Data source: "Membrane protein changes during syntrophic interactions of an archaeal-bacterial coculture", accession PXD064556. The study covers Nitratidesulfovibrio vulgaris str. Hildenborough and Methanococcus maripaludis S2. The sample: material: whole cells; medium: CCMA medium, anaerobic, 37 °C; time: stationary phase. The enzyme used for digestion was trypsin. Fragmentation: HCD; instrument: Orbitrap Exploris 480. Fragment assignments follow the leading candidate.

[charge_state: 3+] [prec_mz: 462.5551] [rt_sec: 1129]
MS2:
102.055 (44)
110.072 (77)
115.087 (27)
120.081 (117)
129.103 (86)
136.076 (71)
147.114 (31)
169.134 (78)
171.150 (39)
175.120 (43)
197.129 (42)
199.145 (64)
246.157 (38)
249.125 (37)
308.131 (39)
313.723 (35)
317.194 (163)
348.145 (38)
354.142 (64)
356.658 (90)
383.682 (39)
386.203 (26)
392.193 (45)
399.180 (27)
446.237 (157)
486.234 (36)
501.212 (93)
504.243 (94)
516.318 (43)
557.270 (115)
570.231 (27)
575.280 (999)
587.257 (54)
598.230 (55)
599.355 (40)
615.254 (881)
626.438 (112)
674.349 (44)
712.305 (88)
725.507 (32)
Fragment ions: 575.280 = y(5), 615.254 = b(5), 317.194 = y(3), 446.237 = y(4), 120.081 = imm(F), 557.270 = y(5)-H2O, 501.212 = b(4), 356.658 = b(6)^2+, 712.305 = b(6), 169.134 = int. PV-CO, 110.072 = imm(H), 354.142 = b(3), 598.230 = b(5)-NH3, 587.257 = a(5), 102.055 = imm(E), 674.349 = y(6), 197.129 = int. PV, 308.131 = b(5)^2+, 246.157 = y(2), 348.145 = b(6)-NH3^2+, 486.234 = int. EEAR, 399.180 = int. HFN, 386.203 = y(7)^2+
Peptide matches:
1. DTHFNPVEEARA (secure)
Modified residues: none; Precursor mass error: +4.6 ppm; Bonds covered: 8 of 11; Order not shown by the fragments: D1-H3, R11-A12